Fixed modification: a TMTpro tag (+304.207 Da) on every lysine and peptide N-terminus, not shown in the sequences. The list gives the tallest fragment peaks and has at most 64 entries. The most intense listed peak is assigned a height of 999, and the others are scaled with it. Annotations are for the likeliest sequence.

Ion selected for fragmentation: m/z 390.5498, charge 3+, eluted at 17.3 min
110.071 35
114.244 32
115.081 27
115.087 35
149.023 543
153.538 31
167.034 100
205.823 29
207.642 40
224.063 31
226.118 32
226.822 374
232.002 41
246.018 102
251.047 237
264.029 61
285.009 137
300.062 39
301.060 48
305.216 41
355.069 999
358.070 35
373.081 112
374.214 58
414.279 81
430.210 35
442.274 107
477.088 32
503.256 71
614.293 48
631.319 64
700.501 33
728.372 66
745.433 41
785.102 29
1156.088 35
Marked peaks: 374.21 = y4, 503.26 = y5 +E, 631.32 = y6 +Q, 728.37 = y7 +P, 442.27 = b1 +H, 614.29 = y6-NH3, 414.28 = a1, 110.07 = immonium H, 305.22 = intact tag
Suggested sequence: HPQEGAAR (high)
PTMs: only the fixed ones
Formula: C43[13C]7H81N15[15N]2O15
Monoisotopic mass: 1168.6274 Da
Mass error: +0.2 ppm
Bonds covered: 4 of 7
Order not fixed by the main ion series: G5-R8

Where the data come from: Protein cleavage by trypsin. Analysis was carried out on Orbitrap Fusion Lumos.